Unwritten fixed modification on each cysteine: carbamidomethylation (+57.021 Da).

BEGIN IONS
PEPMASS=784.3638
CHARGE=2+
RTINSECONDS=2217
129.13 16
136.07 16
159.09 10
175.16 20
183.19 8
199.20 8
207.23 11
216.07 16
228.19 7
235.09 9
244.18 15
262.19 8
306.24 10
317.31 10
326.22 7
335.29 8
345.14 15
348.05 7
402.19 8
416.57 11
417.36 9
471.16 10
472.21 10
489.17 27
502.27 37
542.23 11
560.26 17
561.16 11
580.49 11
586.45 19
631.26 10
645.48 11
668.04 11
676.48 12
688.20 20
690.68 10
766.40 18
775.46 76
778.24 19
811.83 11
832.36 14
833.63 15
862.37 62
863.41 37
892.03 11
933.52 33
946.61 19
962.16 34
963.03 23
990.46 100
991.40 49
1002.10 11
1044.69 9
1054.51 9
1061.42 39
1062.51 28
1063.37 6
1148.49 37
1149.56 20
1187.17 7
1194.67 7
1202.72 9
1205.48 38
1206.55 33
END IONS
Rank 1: GASFGSAGASGSEPVMR
Estimated confidence: very strong, 99%
Lower-ranked matches: none
Molecular formula: C64H102N20O24S
Calculated monoisotopic mass: 1566.7097 Da
Precursor mass error: +2.2 ppm
Share of listed intensity explained: 57%
Backbone bonds with an ion: 12 of 16
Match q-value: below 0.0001
From protein: Stonin-2 (Ston2, Q8BZ60)
Protein positions: 757-773
Taxon: Mus musculus
Order not shown by the fragments: G1-A2, S10-S12, P14-V15
Marked peaks: 129.13 -> b(2), 175.16 -> y(1), 199.20 -> b(3)-NH3, 216.07 -> b(3), 306.24 -> y(2), 335.29 -> a(4), 345.14 -> b(4)-H2O, 402.19 -> b(5)-H2O, 489.17 -> b(6)-H2O, 502.27 -> y(4), 560.26 -> b(7)-H2O, 631.26 -> y(5), 688.20 -> b(9)-H2O, 832.36 -> b(11)-H2O, 862.37 -> y(8), 863.41 -> y(8) 13C, 933.52 -> y(9), 990.46 -> y(10), 991.40 -> y(10) 13C, 1061.42 -> y(11), 1062.51 -> y(11) 13C, 1148.49 -> y(12), 1149.56 -> y(12) 13C, 1205.48 -> y(13), 1206.55 -> y(13) 13C

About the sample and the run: Species sampled: Mus musculus. Recorded for this sample: strain: Swiss; material: brain synaptic membrane fraction; time: postnatal day 15; extract: immunoprecipitation, on-bead tryptic digest. Digestion protease: trypsin. Fragment spectra were generated by HCD and measured on Orbitrap Fusion Lumos. The fragment scans are low resolution (about ±0.5 m/z).